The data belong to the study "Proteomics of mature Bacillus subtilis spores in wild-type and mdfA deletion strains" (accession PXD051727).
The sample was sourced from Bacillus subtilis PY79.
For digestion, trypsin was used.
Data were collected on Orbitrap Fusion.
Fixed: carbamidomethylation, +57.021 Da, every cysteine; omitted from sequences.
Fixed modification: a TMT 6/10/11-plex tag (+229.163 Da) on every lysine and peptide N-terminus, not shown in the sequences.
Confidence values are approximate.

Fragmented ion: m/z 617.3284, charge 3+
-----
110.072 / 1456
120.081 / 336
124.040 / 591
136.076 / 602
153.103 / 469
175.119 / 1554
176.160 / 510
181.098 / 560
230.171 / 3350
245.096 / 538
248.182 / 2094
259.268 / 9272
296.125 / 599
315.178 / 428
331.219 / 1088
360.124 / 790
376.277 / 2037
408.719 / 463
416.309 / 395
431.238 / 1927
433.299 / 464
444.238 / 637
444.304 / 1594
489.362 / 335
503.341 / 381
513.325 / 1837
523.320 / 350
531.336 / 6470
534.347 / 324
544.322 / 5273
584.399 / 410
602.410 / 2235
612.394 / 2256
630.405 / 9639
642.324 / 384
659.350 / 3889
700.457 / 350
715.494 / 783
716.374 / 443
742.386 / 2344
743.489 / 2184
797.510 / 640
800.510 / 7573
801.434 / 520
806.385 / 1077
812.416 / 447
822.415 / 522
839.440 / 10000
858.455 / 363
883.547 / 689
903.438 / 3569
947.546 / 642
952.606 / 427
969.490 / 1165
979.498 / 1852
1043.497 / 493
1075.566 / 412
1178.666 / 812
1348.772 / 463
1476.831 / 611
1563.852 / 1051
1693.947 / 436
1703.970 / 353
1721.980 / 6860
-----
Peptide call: TISVIGM(+15.99)PM(+15.99)DLGQAR
Probability: 0.99
Formula: C75[13C]4H137N20[15N]O25S2
Theoretical neutral mass: 1848.9640 Da
Bond coverage: 12 of 14
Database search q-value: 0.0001
Observed mass: 1848.963 Da
What each peak is: 175.119: y1 | 230.171: tag ion | 245.096: internal M(+15.99)P | 331.219: b1 | 360.124: internal PM(+15.99)D | 416.309: a2 | 431.238: y4 | 444.304: b2 | 503.341: a3 | 513.325: b3-H2O | 531.336: b3 | 544.322: y5 | 602.410: a4 | 612.394: b4-H2O | 630.405: b4 | 642.324: y6-NH3 | 659.350: y6 | 715.494: a5 | 742.386: y7-CH4SO | 743.489: b5 | 800.510: b6 | 806.385: y7 | 839.440: y8-CH4SO | 883.547: b7-CH4SO | 903.438: y8 | 947.546: b7 | 1043.497: y10-CH4SO